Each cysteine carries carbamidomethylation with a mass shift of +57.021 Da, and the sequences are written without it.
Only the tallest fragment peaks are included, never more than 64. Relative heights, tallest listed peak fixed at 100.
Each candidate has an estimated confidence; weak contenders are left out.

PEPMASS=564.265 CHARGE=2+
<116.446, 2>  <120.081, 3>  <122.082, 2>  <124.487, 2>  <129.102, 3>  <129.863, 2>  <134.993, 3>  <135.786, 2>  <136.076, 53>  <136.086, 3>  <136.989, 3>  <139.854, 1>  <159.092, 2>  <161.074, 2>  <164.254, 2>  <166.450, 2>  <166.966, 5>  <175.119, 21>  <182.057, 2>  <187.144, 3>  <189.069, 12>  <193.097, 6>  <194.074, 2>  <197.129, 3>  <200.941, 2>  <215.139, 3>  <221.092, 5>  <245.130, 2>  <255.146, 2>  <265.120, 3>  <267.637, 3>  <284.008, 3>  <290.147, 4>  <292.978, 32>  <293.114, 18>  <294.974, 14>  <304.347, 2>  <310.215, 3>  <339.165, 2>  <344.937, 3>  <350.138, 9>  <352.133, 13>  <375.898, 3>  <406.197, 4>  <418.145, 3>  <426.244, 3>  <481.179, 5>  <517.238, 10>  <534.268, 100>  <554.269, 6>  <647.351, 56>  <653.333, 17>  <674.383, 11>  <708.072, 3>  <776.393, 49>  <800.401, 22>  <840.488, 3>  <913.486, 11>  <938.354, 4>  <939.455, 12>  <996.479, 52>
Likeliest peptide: MGYELPFDR
Posterior probability: 99%
Modifications: none | Explained intensity: 69% | Protein's organism: Homo sapiens | Precursor neutral mass: 1126.515 Da | Stretches of unproven order: P6-F7
Peak assignments:
m/z 534.268: y_4
m/z 647.351: y_5
m/z 136.076: immonium Y
m/z 996.479: y_8
m/z 776.393: y_6
m/z 175.119: y_1
m/z 293.114: YE internal
m/z 352.133: b_3
m/z 189.069: b_2
m/z 939.455: y_7
m/z 517.238: y_4-NH3
m/z 350.138: GYE internal
m/z 193.097: GY-CO internal
m/z 221.092: GY internal
m/z 481.179: b_4
m/z 290.147: y_2
m/z 406.197: YEL internal
m/z 265.120: YE-CO internal
m/z 267.637: y_4^2+
m/z 120.081: immonium F
m/z 161.074: a_2
m/z 245.130: PF internal

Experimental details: Source species: Homo sapiens. Tandem mass spectra were obtained by HCD.